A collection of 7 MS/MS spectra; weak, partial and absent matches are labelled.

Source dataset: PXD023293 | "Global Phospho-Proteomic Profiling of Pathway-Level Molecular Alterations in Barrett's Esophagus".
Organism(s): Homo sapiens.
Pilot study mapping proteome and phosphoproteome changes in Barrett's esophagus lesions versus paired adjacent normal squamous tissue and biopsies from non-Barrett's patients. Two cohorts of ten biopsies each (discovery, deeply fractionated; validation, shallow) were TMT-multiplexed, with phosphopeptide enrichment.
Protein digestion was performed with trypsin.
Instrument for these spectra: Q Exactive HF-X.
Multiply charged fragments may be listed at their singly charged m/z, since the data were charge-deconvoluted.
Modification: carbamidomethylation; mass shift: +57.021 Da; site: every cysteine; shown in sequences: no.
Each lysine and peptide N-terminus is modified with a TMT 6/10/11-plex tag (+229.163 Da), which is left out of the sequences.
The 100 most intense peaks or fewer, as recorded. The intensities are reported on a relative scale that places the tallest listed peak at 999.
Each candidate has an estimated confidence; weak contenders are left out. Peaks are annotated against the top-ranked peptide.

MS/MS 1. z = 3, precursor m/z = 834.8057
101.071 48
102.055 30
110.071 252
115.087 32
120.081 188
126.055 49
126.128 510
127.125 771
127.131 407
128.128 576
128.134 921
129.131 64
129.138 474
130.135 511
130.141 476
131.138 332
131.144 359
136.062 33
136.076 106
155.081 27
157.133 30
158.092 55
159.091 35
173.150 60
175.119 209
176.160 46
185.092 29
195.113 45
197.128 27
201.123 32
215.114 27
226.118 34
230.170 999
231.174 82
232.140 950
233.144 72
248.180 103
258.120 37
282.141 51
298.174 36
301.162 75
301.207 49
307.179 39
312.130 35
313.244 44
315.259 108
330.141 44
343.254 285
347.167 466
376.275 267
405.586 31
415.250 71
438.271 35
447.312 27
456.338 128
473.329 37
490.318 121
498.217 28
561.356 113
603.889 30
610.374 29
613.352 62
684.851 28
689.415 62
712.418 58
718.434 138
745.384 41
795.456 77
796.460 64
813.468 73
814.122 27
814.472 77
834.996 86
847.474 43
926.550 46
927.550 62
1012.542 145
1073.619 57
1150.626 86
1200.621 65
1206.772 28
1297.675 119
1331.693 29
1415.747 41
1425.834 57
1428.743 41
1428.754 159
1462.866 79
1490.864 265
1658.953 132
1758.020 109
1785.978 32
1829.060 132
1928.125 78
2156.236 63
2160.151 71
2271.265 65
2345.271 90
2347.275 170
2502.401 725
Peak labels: nothing assigned
Sequence: unassigned

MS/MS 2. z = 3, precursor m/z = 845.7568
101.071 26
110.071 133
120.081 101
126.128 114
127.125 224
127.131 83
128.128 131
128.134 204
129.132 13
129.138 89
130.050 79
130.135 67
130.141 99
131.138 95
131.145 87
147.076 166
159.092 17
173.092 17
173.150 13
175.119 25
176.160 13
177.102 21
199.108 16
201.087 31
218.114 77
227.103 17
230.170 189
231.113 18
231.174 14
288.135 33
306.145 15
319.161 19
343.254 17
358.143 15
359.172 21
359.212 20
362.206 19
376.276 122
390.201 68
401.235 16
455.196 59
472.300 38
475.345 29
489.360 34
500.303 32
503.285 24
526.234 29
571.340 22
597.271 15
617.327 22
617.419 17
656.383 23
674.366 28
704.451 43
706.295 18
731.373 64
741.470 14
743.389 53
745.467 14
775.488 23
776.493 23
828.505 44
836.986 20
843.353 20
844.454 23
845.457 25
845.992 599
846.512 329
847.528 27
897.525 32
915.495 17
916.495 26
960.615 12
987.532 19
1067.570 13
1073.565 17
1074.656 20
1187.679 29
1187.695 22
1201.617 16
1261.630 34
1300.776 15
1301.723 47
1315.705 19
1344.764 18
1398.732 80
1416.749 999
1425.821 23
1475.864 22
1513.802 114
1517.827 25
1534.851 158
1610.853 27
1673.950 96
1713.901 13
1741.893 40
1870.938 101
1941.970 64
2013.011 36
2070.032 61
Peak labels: nothing assigned
Sequence: none found

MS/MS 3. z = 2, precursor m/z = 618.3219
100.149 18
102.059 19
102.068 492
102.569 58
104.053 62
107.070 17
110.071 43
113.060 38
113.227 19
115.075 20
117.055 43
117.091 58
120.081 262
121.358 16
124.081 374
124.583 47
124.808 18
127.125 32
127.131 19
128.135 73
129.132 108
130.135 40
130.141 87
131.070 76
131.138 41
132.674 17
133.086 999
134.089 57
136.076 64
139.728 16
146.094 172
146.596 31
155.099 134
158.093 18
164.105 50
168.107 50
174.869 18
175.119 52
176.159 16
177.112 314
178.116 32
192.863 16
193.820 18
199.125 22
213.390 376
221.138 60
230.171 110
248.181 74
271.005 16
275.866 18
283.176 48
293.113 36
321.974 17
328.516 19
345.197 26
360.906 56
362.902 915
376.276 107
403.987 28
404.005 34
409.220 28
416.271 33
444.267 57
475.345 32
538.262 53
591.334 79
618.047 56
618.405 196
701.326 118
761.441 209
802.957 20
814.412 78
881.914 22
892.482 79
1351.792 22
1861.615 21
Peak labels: nothing assigned
Sequence: unidentified

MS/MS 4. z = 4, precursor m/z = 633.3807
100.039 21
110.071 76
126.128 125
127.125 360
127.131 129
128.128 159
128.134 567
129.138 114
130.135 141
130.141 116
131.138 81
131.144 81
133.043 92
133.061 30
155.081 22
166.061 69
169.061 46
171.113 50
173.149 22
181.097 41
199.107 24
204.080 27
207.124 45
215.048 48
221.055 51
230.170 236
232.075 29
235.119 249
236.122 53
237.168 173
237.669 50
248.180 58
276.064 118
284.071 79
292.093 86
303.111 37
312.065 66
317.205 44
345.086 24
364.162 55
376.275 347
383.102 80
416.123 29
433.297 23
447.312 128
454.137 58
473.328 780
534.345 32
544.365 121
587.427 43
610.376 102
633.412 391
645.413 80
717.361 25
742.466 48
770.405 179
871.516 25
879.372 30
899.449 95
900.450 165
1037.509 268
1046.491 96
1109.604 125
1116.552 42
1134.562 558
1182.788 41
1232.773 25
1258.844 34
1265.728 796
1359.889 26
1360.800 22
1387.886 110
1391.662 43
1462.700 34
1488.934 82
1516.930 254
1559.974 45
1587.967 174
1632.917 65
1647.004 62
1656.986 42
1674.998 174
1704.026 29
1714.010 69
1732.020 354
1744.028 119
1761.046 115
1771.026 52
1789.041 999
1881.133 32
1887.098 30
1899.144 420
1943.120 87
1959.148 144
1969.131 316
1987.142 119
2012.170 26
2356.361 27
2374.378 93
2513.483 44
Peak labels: 1789.041 b11; 473.328 y2; 128.134 reporter; 127.125 reporter; 1732.020 b10; 376.275 y1; 1969.131 b13-H2O; 1516.930 b7; 230.170 whole tag; 1674.998 b9; 1587.967 b8; 237.168 y2++; 128.128 reporter; 1959.148 a13; 130.135 reporter; 127.131 reporter; 126.128 reporter; 544.365 y3; 1987.142 b13; 130.141 reporter; 1761.046 a11; 129.138 reporter; 1387.886 b6; 1488.934 a7; 131.144 reporter; 131.138 reporter; 645.413 y4; 1714.010 b10-H2O; 1647.004 a9; 1771.026 b11-H2O; 237.669 y2++ isotope; 171.113 internal PT-CO; 742.466 y5; 1559.974 a8; 587.427 b1; 1656.986 b9-H2O; 181.097 internal PT-H2O; 1258.844 b5; 1704.026 a10; 1359.889 a6; 199.107 internal PT; 155.081 internal GP
Sequence: KVSKQEEASGGPTAPK (99%)

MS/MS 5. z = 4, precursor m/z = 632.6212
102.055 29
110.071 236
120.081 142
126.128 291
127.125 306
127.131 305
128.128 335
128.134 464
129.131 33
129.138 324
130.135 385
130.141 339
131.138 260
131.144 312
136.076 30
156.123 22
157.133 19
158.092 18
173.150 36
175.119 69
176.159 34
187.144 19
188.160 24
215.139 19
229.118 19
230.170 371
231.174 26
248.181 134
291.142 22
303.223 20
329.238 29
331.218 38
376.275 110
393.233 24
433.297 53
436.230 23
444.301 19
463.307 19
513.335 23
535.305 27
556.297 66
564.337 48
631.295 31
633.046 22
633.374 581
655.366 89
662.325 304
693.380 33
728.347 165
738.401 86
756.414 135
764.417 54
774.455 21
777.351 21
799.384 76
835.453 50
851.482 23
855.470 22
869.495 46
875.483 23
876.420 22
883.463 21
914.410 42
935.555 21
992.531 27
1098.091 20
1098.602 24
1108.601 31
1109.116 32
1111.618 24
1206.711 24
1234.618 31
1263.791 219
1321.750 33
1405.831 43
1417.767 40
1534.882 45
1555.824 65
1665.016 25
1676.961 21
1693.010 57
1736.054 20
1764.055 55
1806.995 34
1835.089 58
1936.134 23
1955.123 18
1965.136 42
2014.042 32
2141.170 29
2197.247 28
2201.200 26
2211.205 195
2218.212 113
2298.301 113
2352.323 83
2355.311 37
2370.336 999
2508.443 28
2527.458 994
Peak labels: 2527.458 prec; 128.134 reporter; 130.135 reporter; 230.170 whole tag; 130.141 reporter; 128.128 reporter; 129.138 reporter; 131.144 reporter; 127.125 reporter; 127.131 reporter; 126.128 reporter; 131.138 reporter; 120.081 imm F; 376.275 y1; 1835.089 b10; 1693.010 b8; 1764.055 b9; 764.417 y5; 433.297 y2; 835.453 y6; 564.337 y3; 331.218 b1; 129.131 reporter; 693.380 y4; 1321.750 y8; 102.055 imm E; 2197.247 y13; 231.174 whole tag isotope; 1665.016 a8; 1206.711 b6; 1736.054 a9; 303.223 a1; 444.301 b2; 1955.123 y11
Sequence: TIEKFEKEAAEMGK (90%)

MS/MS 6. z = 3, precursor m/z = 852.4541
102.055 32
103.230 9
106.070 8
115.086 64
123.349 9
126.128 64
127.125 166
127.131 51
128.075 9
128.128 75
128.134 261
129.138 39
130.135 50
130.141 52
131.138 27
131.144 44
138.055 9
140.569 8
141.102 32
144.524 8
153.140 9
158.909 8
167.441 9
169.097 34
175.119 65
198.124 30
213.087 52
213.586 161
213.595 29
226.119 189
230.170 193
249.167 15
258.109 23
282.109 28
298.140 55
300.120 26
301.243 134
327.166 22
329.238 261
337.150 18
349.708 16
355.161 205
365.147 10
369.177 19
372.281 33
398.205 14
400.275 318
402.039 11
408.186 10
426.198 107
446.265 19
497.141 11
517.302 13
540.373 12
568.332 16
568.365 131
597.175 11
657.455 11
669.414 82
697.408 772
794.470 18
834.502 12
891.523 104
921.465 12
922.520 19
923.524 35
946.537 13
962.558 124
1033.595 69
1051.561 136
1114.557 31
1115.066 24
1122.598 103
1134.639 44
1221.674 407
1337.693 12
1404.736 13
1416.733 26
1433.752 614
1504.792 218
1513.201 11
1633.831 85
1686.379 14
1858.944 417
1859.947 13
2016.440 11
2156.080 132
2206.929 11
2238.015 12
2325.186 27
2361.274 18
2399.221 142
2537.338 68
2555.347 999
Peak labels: 2555.347 prec; 697.408 b5; 1433.752 y13; 1858.944 y17; 1221.674 y11; 400.275 b2; 128.134 reporter; 329.238 b1; 1504.792 y14; 355.161 internal EPQ; 230.170 whole tag; 226.119 internal PQ; 127.125 reporter; 1051.561 b8; 301.243 a1; 2156.080 y20; 568.365 b4; 962.558 y8; 426.198 internal AEPQ; 891.523 y7; 1122.598 b9; 1633.831 y15; 669.414 a5; 128.128 reporter; 1033.595 y9; 175.119 y1; 126.128 reporter; 298.140 internal PAE; 213.087 internal PD; 130.141 reporter; 127.131 reporter; 130.135 reporter; 1134.639 y10; 131.144 reporter; 129.138 reporter; 169.097 internal AP; 372.281 a2; 102.055 imm E; 141.102 internal AP-CO; 198.124 internal PQ-CO; 282.109 internal PDS-H2O; 131.138 reporter; 1416.733 y13-NH3; 300.120 internal PDS; 258.109 internal QE; 369.177 internal APAE; 446.265 y7++; 922.520 b7; 337.150 internal EPQ-H2O; 517.302 y9++; 1859.947 y17 isotope; 834.502 y6; 540.373 a4; 921.465 y17-NH3++
Sequence: VAPAEPQEAPDSTAAGGSASKR (99%)

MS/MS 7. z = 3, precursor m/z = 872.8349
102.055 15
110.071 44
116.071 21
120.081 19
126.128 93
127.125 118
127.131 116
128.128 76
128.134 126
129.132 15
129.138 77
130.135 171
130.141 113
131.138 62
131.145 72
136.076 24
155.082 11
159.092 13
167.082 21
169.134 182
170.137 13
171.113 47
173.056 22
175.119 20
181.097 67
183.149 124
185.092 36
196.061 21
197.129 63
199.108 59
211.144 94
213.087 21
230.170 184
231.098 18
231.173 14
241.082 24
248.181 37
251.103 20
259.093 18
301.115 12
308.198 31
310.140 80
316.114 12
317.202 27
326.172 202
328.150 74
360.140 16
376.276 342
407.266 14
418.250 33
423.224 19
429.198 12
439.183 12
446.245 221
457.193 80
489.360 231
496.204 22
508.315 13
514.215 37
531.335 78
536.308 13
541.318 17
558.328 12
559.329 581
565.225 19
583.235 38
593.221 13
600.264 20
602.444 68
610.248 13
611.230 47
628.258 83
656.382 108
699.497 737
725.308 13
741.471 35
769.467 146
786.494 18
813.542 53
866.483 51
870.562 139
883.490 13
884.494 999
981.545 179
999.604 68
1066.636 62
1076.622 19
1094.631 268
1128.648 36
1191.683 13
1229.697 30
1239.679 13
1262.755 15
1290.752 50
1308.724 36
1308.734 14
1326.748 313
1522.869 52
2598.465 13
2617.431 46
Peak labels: 884.494 b6; 699.497 y4; 559.329 b3; 376.276 y1; 1326.748 y10; 1094.631 b8; 489.360 y2; 446.245 b2; 326.172 internal PLD; 230.170 whole tag; 169.134 internal PV-CO; 981.545 b7; 130.135 reporter; 769.467 b5; 870.562 y6; 128.134 reporter; 183.149 internal LP-CO; 127.125 reporter; 127.131 reporter; 130.141 reporter; 656.382 b4; 211.144 internal LP; 126.128 reporter; 628.258 internal PTEEGN; 310.140 internal PTE-H2O; 457.193 internal PTEE; 531.335 a3; 129.138 reporter; 128.128 reporter; 328.150 internal PTE; 131.145 reporter; 602.444 y3; 999.604 y7; 181.097 internal PT-H2O; 197.129 internal PV; 1066.636 a8; 131.138 reporter; 199.108 internal PT; 813.542 y5; 1522.869 y12; 866.483 b6-H2O; 1290.752 b10; 171.113 internal PT-CO; 514.215 internal PTEEG; 185.092 internal DP-CO; 1128.648 y8; 741.471 a5; 418.250 a2; 308.198 internal PLP; 1229.697 y9; 317.202 b1; 241.082 internal EE-H2O; 213.087 internal DP; 423.224 internal PLDP; 1076.622 b8-H2O; 231.098 internal TE; 259.093 internal EE; 541.318 b3-H2O; 360.140 internal TEE; 129.132 reporter; 102.055 imm E; 1262.755 a10; 407.266 internal PLPV; 231.173 whole tag isotope; 1308.734 y10-H2O; 536.308 internal PLDPL; 170.137 internal PV-CO isotope; 1191.683 b9; 301.115 internal EGN; 316.114 internal EEG
Sequence: SELPLDPLPVPTEEGNPLLK (99%)